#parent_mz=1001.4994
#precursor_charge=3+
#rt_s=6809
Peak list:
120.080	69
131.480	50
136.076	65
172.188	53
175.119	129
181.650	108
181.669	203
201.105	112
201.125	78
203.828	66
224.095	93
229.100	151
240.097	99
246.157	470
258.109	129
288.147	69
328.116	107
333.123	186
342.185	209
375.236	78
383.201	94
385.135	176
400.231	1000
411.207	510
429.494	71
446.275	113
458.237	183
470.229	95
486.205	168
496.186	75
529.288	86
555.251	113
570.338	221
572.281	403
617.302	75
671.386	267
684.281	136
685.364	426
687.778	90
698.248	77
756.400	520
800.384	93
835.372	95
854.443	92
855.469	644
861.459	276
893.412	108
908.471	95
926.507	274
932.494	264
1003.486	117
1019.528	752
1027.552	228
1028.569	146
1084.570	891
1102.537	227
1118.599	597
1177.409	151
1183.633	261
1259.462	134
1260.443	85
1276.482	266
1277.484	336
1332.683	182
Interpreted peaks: y1 175.119, y4 400.231, y6 570.338, y7 671.386, y8 861.459, y9 932.494, y10 1019.528, y11 1118.599, y13 1332.683, b2 258.109, b5 617.302, b8 1003.486, b9 1102.537, b14^2 800.384, b16^2 893.412, y4-NH3 383.201, y9-NH3^2 458.237, b2-H2O 240.097, b4-H2O 486.205, internal PDD 328.116, internal GPDD 385.135
Possible identities:
1) EQVM(ox)LKEEVGPDDIADVVSAW(kyn)TGIPAGR (0.90)
Monoisotopic mass: 3001.4703 Da; Explained intensity: 38%; Precursor neutral mass: 3001.476 Da

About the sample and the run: Origin (species): Mycobacterium tuberculosis H37Rv. Proteins were digested with trypsin. The instrument was Orbitrap Eclipse.